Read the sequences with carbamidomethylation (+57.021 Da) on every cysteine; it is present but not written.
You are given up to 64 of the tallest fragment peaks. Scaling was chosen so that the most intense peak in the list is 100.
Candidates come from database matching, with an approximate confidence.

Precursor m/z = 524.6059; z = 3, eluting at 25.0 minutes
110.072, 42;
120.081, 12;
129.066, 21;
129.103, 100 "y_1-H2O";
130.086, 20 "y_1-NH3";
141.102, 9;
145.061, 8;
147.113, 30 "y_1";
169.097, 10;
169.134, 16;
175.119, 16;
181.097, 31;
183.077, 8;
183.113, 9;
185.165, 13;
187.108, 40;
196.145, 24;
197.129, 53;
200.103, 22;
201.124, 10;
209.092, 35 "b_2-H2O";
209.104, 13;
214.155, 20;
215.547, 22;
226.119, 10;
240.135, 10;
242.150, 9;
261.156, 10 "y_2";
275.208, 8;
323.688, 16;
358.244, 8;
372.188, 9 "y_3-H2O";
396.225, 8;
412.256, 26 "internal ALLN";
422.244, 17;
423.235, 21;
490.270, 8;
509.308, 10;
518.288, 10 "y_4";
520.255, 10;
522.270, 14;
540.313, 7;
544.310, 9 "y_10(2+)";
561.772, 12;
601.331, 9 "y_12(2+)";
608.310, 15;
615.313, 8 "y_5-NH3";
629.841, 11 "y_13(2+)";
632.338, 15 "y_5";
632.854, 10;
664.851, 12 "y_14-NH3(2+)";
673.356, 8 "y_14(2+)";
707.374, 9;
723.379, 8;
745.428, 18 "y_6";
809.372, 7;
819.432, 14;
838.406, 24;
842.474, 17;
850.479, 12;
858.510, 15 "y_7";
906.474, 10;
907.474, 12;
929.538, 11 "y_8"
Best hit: EPSGGGGTALLNKENK
Probability: 99%
Other contenders: none in contention
Mods: none
Molecular formula: C65H110N20O25
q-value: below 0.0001
Protein: mRNA decay activator protein ZFP36L2 (ZFP36L2, P47974)
Taxon: Homo sapiens
Residues whose order the peaks leave open: E1-P2, G7-T8, K13-E14

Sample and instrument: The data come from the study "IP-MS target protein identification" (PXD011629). Sample details: material: SDS-PAGE gel band of immunoprecipitate; treatment: immunoprecipitation with monoclonal antibody; extract: antibody pull-down, in-gel digest. Digestion: trypsin. The experiment used HCD for fragmentation.